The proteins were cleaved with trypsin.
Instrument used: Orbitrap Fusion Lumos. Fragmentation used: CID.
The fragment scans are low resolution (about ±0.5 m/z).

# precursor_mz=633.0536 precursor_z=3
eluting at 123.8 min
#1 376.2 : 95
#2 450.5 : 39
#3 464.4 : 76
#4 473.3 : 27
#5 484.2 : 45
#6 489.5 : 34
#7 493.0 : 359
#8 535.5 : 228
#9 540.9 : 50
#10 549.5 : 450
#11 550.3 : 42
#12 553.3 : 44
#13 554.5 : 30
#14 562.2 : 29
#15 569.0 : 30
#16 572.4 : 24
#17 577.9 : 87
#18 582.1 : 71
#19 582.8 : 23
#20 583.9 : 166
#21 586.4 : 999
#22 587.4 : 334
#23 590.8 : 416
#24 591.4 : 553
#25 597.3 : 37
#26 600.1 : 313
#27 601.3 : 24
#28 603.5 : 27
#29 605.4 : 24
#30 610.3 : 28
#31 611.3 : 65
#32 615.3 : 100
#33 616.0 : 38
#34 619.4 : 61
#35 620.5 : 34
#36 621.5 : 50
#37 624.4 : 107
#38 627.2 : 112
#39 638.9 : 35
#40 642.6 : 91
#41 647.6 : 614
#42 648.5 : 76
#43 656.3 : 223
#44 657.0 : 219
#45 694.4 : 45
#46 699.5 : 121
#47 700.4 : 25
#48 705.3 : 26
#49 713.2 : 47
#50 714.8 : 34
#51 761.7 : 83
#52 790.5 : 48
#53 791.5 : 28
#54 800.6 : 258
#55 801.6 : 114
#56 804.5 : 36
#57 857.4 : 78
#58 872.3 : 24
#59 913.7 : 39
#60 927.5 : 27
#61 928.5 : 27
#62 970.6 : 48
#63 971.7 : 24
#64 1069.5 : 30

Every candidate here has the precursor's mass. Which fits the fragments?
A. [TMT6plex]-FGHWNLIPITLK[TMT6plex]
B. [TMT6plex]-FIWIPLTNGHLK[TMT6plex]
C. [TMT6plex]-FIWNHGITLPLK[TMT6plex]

The answer is C, [TMT6plex]-FIWNHGITLPLK[TMT6plex]. Matched b and y ions: 9 for A, 6 for B and 18 for C.

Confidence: firm, 99%
What each peak is:
376.2 → y1+
489.5 → y2+
493.0 → b6++
549.5 → b7++
586.4 → y3+
587.4 → y3+ M+1
590.8 → b8-H2O++
600.1 → b8++
627.2 → p-H2O+++
647.6 → b9-H2O++
656.3 → b9++
699.5 → y4+
700.4 → y4+ M+1
761.7 → b11++
790.5 → b4+
791.5 → b4+ M+1
800.6 → y5+
801.6 → y5+ M+1
913.7 → y6+
927.5 → b5+
970.6 → y7+
971.7 → y7+ M+1